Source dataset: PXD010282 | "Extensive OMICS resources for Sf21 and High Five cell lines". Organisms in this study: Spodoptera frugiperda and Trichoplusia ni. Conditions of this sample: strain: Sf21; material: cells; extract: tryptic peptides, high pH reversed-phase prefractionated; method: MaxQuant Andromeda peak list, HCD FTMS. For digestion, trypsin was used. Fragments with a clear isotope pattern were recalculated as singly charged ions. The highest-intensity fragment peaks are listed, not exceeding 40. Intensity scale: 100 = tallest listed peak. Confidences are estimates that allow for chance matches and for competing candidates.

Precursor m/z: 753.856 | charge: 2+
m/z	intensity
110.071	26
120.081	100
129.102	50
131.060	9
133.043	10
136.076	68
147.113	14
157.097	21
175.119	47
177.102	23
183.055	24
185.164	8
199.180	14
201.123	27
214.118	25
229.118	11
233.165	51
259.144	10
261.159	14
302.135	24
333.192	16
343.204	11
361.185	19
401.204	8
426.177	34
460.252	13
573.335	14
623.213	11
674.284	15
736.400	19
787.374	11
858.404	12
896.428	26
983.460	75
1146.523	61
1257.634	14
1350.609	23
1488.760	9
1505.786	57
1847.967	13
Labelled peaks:
mz,ion
175.119,y1
460.252,y4
573.335,y5
736.400,y6
896.428,y7
983.460,y8
1350.609,y11
157.097,b2
214.118,b3
361.185,b4
1146.523,b10
129.102,a2
333.192,a4
120.081,immonium F
133.043,immonium C(cam)
136.076,immonium Y
Possible peptides:
1. GVGFYSC(cam)YLVADR, 0.99
Elemental formula: C68H99N17O20S
Theoretical neutral mass: 1505.6973 Da
Matched intensity: 57%
Bonds covered: 10 of 12
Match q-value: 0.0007
Peptide ends: one end was not made by the enzyme
Stretches of unproven order: G1-V2, A11-D12